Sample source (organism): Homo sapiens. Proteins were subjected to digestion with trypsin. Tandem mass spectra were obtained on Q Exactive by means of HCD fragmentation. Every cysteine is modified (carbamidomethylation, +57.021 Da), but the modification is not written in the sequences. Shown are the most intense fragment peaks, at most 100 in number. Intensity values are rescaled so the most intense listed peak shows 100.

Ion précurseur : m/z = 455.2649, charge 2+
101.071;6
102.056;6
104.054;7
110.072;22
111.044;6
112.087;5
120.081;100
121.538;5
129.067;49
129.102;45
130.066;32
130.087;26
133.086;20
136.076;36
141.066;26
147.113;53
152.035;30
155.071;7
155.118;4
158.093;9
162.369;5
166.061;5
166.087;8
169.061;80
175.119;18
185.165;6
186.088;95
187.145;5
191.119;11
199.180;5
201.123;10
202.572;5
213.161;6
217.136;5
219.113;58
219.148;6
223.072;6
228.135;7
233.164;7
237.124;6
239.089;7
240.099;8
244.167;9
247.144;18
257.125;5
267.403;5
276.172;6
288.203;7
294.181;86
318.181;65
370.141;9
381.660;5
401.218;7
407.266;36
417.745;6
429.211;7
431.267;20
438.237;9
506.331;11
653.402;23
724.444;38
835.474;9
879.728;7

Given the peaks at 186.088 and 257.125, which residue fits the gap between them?
Observed 71.037, residue mass 71.037, matched to alanine (A).

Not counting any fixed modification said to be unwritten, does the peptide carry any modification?
Modifications to report: none.

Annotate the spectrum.
147.113 -> y1+ +K, 294.181 -> y2+ +F, 407.266 -> y3+ +I, 506.331 -> y4+ +V, 653.402 -> y5+ +F, 724.444 -> y6+ +A, 186.088 -> b2+ +GQ, 257.125 -> b3+ +A, 129.102 -> y1-H2O+, 130.087 -> y1-NH3+, 276.172 -> y2-H2O+, 835.474 -> y7-NH3+, 169.061 -> b2-NH3+, 240.099 -> b3-NH3+, 158.093 -> a2+, 185.165 -> VI-CO internal, 191.119 -> AF-CO internal, 213.161 -> VI internal, 219.113 -> AF internal, 219.148 -> FV-CO internal, 247.144 -> FV internal, 318.181 -> AFV internal, 431.267 -> AFVI internal, 101.071 -> imm. Q, 120.081 -> imm. F

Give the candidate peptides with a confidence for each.
GQAFVIFK 99%

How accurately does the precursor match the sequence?
Expected m/z 455.2633; deviation +3.6 ppm.

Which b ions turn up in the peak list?
b2 and b3.